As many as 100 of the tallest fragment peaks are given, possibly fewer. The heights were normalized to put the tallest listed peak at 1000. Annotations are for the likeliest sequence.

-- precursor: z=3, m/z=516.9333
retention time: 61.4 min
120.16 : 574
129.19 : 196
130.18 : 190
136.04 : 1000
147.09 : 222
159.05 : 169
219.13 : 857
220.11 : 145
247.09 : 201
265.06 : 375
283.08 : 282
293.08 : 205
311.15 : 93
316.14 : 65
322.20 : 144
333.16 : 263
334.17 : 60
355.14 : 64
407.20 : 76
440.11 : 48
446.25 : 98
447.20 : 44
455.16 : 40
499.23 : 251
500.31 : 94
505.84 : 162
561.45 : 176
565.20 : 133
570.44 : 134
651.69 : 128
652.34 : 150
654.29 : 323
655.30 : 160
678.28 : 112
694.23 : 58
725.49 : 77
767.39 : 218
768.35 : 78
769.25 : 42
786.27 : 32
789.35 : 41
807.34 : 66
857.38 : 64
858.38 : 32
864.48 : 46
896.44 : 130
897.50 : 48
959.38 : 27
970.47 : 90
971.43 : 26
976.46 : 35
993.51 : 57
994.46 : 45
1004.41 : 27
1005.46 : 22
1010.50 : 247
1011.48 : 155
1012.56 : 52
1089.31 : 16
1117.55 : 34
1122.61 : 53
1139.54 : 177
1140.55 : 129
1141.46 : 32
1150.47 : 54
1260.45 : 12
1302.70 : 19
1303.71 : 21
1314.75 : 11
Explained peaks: y1 +K (147.09), y2 +W (333.16), y3 +L (446.25), y5 +HA (654.29), y6 +I (767.39), y7 +E (896.44), y8 +N (1010.50), y8²⁺ (505.84), y9 +E (1139.54), y9²⁺ (570.44), y10 +Y (1302.70), y10²⁺ (651.69), y11²⁺ +F (725.49), b2 +VF (247.09), y2-NH3 (316.14), y4-H2O (499.23), y8-NH3 (993.51), y9-NH3 (1122.61), y9-H2O²⁺ (561.45), a2 (219.13), Imm-F (120.16), Imm-Y (136.04), Imm-W (159.05), y4-H2O isotope (500.31), y5 isotope (655.30), y6 isotope (768.35), y7 isotope (897.50), y8-NH3 isotope (994.46), y8 isotope (1011.48), y9 isotope (1140.55)
Sequence: VFYENEIHALWK
Estimated confidence: 0.99
Modified residues: none; Elemental formula: C75H105N17O19; Mass error: +0.5 ppm; Share of listed intensity explained: 66%; Precursor neutral mass: 1547.778 Da

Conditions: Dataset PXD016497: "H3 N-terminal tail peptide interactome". The sample was prepared from Xenopus laevis. Experimental condition: material: egg extract; extract: biotinylated H3.3 N-terminal tail peptide pull-down, streptavidin beads. Protease used: trypsin. Peptides were fragmented with HCD and the spectra were recorded on Orbitrap Fusion. Fragment m/z values are accurate only to about 0.5.